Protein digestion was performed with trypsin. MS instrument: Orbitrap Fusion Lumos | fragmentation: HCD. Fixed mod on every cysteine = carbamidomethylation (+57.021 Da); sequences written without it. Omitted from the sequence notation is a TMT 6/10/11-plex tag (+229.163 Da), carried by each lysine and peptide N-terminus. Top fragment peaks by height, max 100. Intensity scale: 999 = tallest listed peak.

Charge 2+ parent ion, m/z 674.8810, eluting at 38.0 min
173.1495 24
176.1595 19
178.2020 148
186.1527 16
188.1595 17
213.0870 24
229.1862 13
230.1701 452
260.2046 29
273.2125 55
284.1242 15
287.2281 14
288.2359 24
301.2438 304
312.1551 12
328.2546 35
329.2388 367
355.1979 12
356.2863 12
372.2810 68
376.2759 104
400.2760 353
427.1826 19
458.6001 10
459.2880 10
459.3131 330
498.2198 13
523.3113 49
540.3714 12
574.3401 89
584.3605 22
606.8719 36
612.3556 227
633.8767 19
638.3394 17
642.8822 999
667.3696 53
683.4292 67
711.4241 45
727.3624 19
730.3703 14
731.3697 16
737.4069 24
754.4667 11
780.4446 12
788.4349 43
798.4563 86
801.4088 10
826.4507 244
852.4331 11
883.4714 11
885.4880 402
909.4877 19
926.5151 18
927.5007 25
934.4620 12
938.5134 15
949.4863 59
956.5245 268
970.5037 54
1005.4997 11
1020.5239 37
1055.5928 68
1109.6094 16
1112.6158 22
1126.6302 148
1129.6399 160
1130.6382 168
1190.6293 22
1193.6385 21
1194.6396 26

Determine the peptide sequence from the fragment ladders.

Precursor m/z 674.8810, charge 2+, neutral mass 1347.747 Da.

y ladder (C-terminus first), start = water + proton (19.018):
y1 376.2759: +357.2581 = K(+229.16)
y2 523.3113: +147.0354 = M(+15.99)
y3 638.3394: +115.0281 = D
y4 737.4069: +99.0675 = V
y5 852.4331: +115.0262 = D
y6 949.4863: +97.0532 = P
y7 1020.5239: +71.0376 = A
MH+ minus the last y ion: 328.23 = V with the terminal +229.16

b series from the N-terminal end, starting value H+ (1.007):
b1 329.2388: +328.2315 = V with the terminal +229.16
b2 400.2760: +71.0372 = A
b4 612.3556: +212.0796 = possibly D + P
b5 711.4241: +99.0685 = V
b6 826.4507: +115.0266 = D
From the last b ion to the whole peptide (MH+ - H2O): 504.29 = possibly K(+229.16) + M(+15.99)

Peptide: VAPDVDM[+15.9949]K | calculated mass: 1347.747 Da.

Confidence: secure, 99%
Interpreted peaks: y1 376.28, y2 523.31, y3 638.34, y4 737.41, y5 852.43, y6 949.49, y7 1020.52, b1 329.24, b2 400.28, b4 612.36, b5 711.42, b6 826.45, y2-64 459.31, y3-64 574.34, y5-64 788.43, y6-64 885.49, y7-64 956.52, b7-64 909.49, a1 301.24, a2 372.28, a4 584.36, a5 683.43, a6 798.46, parent-64^2+ 642.88, int APD 284.12, int PDV 312.16, int PDVD 427.18, whole tag 230.17